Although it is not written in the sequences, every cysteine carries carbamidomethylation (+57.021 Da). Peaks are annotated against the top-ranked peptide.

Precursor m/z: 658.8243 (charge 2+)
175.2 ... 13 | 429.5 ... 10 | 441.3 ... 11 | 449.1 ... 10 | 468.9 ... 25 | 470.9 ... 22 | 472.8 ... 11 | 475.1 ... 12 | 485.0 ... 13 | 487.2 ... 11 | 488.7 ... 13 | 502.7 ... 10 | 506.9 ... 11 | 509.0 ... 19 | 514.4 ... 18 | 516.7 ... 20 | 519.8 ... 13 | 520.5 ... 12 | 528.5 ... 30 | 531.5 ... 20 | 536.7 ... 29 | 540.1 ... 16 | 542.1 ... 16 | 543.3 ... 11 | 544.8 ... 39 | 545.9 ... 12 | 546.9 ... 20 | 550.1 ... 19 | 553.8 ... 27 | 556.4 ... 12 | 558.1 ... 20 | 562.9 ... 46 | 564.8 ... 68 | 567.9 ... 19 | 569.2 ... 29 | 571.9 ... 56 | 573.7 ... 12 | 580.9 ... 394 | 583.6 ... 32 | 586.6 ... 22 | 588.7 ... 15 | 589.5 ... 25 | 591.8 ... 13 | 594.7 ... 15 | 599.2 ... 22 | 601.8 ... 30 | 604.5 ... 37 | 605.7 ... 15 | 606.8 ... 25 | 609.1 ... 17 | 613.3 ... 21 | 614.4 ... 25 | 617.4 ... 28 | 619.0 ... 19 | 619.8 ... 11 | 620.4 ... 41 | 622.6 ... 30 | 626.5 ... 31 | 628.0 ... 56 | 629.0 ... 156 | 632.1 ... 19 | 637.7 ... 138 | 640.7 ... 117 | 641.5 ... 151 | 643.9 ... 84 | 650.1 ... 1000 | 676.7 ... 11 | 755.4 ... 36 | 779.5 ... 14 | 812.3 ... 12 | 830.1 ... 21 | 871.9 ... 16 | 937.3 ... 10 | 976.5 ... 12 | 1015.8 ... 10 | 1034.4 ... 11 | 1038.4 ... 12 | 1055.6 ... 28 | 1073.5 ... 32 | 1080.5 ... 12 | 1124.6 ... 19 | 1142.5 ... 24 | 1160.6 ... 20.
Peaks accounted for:
569.2  b5
626.5  b6
650.1  precursor-H2O++
755.4  b7
1073.5  y10
1142.5  b11
Ranked matches:
* SRSHTGEGSRSR [90%]
PTMs: none; Elemental formula: C49H85N23O20; Bonds covered: 5 of 11; Protein match: Protein NDRG1 isoform X1 (NDRG1, A0ABM5GCS0); Species: Pogona vitticeps; Measured neutral mass: 1315.634 Da; Order not shown by the fragments: S1-R2, S3-T5, G8-S11

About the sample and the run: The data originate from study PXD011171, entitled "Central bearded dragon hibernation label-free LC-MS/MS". The sample was taken from Pogona vitticeps. Peptides were produced with trypsin as the protease. Mass spectrometer: Orbitrap Fusion Lumos. Fragments were measured at unit resolution, so match them within 0.5 m/z.